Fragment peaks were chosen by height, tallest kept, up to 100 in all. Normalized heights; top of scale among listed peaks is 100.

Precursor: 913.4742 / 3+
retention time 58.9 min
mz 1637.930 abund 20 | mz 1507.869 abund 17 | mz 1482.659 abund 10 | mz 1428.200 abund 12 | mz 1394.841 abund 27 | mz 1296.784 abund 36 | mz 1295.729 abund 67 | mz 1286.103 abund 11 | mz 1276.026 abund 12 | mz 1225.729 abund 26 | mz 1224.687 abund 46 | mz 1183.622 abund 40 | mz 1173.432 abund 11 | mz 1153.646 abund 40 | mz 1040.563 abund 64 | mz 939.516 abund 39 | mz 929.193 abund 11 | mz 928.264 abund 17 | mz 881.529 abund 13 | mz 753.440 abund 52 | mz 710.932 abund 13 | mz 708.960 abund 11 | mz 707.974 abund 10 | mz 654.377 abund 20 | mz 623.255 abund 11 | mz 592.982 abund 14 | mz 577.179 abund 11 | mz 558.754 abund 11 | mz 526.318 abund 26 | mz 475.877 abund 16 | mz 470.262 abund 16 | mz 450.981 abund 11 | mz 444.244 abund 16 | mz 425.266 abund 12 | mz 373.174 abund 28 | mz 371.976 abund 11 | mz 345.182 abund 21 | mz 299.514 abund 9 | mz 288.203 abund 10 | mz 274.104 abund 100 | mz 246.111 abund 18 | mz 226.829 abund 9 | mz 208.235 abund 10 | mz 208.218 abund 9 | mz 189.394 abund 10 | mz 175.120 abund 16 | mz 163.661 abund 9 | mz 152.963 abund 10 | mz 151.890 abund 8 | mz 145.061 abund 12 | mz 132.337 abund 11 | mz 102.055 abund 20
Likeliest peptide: SGEVSGN(deam)WGLLDQVAALTWVQTHIR
Posterior probability: 45%
Close rivals: SGEVSGNWGLLDQVAALTWVQTHIR at M+1 - 35%; SGEVSGNWGLLDQ(deam)VAALTWVQTHIR - 20%
Protein match: Thyroglobulin (TG, P01266)
Protein positions: 2347-2371
Fragment ions (first sequence):
  175.12 y1
  288.20 y2
  425.27 y3
  526.32 y4
  654.38 y5
  753.44 y6
  939.52 y7
  470.26 y7^2+
  1040.56 y8
  1153.65 y9
  1224.69 y10
  1295.73 y11
  1183.62 y21^2+
  145.06 b2
  274.10 b3
  373.17 b4
  246.11 a3
  102.06 Imm-E

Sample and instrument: Sampled organism(s): Homo sapiens. The technique used to fragment the peptides was HCD.